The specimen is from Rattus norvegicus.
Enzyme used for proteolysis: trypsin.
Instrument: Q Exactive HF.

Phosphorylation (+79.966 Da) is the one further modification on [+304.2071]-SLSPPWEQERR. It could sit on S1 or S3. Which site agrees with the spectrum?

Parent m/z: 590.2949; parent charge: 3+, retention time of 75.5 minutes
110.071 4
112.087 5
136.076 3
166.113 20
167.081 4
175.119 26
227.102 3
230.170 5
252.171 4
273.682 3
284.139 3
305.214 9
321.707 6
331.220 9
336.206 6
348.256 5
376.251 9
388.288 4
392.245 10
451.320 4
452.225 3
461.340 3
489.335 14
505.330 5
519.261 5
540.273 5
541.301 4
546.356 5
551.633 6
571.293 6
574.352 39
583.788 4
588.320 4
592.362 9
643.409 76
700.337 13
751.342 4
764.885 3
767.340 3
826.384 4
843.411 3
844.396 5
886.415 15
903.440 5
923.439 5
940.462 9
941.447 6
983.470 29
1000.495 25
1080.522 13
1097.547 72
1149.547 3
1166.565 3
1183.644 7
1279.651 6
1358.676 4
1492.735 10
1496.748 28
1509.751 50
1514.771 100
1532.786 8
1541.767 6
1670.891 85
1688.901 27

The answer is S3, corresponding to [+304.2071]-SLS[+79.9663]PPWEQERR. The site that agrees with b1 at 392.245 and b2 at 505.330 is S3 and not S1.

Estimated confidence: confident
Annotation: 112.087 imm. R-NH3, 166.113 y2^2+, 175.119 y1, 305.214 intact tag, 331.220 y2, 392.245 b1, 452.225 y6^2+, 505.330 b2, 540.273 y8-H2O^2+, 571.293 y4-NH3, 574.352 b3-H3PO4, 583.788 y9-H3PO4^2+, 588.320 y4, 700.337 y5-NH3, 767.340 int(PPWEQE), 826.384 int(PWEQER), 886.415 y6-NH3, 903.440 y6, 983.470 y7-NH3, 1000.495 y7, 1080.522 y8-NH3, 1097.547 y8, 1166.565 y9-H3PO4, 1279.651 y10-H3PO4